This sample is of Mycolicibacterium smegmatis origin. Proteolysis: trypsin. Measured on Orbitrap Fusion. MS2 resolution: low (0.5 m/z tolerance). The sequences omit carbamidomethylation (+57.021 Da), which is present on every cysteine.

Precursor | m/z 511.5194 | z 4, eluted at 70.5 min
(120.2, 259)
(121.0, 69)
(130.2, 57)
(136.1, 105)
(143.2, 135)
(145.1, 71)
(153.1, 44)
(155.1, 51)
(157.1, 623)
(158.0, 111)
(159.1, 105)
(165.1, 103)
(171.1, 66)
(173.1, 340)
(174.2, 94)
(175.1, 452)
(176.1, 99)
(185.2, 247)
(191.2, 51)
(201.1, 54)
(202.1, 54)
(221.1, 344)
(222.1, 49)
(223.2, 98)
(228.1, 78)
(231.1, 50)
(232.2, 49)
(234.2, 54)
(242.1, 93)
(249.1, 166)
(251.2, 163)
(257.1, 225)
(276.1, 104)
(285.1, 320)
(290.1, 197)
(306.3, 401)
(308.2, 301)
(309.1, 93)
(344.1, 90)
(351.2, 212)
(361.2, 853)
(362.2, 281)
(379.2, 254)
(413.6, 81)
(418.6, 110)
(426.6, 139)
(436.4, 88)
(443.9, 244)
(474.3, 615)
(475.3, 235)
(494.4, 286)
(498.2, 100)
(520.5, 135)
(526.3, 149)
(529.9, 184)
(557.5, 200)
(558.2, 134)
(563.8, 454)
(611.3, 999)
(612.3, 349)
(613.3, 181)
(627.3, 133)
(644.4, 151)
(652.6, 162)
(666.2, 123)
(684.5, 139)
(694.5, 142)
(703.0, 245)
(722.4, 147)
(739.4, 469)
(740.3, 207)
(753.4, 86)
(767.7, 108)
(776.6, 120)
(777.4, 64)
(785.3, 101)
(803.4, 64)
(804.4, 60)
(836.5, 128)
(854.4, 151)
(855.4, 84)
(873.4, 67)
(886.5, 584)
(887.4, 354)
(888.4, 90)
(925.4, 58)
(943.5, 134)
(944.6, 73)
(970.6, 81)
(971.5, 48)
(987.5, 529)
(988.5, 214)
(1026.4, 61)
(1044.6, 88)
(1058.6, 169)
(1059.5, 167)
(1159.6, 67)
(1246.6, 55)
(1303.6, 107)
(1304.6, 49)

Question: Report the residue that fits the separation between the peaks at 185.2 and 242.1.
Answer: They sit 56.9 apart, and that matches glycine (G) (residue mass 57.0).

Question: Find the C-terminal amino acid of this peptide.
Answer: That is arginine (R).

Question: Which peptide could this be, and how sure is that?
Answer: LAGIHFTGSTATFQHLWR
Certainty: 99%
Also possible: n/a

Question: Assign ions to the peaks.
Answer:
y1	175.1
y2	361.2
y3	474.3
y4	611.3
y4++	306.3
y5	739.4
y6	886.5
y6++	443.9
y7	987.5
y7++	494.4
y8	1058.6
y8++	529.9
y9	1159.6
y10	1246.6
y11	1303.6
y12++	703.0
y14+++	563.8
b2	185.2
b3	242.1
b15++	785.3
a2 or y1-H2O	157.1
y11++ or b13++	652.6
b7-H2O or y5-NH3	722.4
y13++ or b15-H2O++	776.6
imm F	120.2
imm W	159.1
y2 iso1	362.2
y3 iso1	475.3
y4 iso1	612.3
y6 iso1	887.4
y7 iso1	988.5

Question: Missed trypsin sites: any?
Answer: The peptide contains none.

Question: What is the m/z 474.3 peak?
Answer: The peak at m/z 474.3 is the ion y3, which here means the last 3 residues (LWR), charge 1+.

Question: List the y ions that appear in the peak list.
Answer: y1, y2, y3, y4, y5, y6, y7, y8, y9, y10, y11, y12 and y14.

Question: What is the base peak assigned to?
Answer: The annotation at m/z 611.3 is y4, which stands for the last 4 residues (HLWR), charge 1+.